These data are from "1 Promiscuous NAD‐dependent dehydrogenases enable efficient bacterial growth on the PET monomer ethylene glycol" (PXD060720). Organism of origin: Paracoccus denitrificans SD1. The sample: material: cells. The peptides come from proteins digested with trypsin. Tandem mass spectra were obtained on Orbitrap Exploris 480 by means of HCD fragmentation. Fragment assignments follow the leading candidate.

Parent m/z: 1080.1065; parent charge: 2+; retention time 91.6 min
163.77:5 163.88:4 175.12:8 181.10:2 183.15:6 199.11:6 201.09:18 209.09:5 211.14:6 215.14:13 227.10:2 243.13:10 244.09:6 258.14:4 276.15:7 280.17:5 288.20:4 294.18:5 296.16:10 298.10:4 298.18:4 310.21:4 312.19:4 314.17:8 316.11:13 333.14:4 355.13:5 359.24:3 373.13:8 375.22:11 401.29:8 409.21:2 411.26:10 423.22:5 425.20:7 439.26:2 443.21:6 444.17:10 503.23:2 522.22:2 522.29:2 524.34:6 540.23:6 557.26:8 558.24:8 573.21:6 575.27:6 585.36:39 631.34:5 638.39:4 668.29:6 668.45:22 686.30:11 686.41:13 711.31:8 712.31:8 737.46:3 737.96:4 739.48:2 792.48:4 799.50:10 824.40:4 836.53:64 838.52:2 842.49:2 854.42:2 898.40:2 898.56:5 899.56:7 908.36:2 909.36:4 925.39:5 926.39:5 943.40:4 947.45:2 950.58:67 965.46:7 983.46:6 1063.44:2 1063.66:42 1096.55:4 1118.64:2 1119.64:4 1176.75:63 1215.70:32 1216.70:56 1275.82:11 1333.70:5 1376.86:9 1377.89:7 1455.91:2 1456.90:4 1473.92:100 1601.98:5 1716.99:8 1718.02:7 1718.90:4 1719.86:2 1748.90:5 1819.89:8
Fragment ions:
| m/z | ion |
|---|---|
| 175.12 | y1+ +R |
| 288.20 | y2+ +L |
| 401.29 | y3+ +L |
| 668.45 | y6+ +PAV |
| 739.48 | y7+ +A |
| 836.53 | y8+ +P |
| 950.58 | y9+ +N |
| 1063.66 | y10+ +I |
| 1176.75 | y11+ +L |
| 1275.82 | y12+ +V |
| 1376.86 | y13+ +T |
| 1473.92 | y14+ +P |
| 737.46 | y14++ |
| 1601.98 | y15+ +Q |
| 1716.99 | y16+ +D |
| 243.13 | b2+ +EI |
| 314.17 | b3+ +A |
| 443.21 | b4+ +E |
| 558.24 | b5+ +D |
| 686.30 | b6+ +Q |
| 983.46 | b9+ +PTV |
| 1096.55 | b10+ +L |
| 1455.91 | y14-H2O+ |
| 1456.90 | y14-NH3+ |
| 792.48 | y15-H2O++ |
| 296.16 | b3-H2O+ |
| 425.20 | b4-H2O+ |
| 540.23 | b5-H2O+ |
| 668.29 | b6-H2O+ |
| 965.46 | b9-H2O+ |
| 215.14 | a2+ |
| 181.10 | int. PT-H2O |
| 199.11 | int. PT |
| 201.09 | int. AE |
| 244.09 | int. DQ |
| 280.17 | int. PTV-H2O |
| 298.10 | int. AED-H2O |
| 298.18 | int. PTV |
| 316.11 | int. AED |
| 355.13 | int. EDQ-H2O |
| 373.13 | int. EDQ |
| 411.26 | int. PTVL |
| 444.17 | int. AEDQ |
| 524.34 | int. PTVLI |
| 638.39 | int. PTVLIN |
| 737.96 | y14++ isotope |
Best match: EIAEDQPTVLINPAPAVLLR
Match probability: 99%
Formula: C97H163N25O30
Explained intensity: 63%
Bonds covered: 16 of 19
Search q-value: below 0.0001
Protein match: MscS Mechanosensitive ion channel (Pden_3862, A1B8T4)
Protein positions: 706-725
Taxon: Paracoccus denitrificans
Observed mass: 2158.198 Da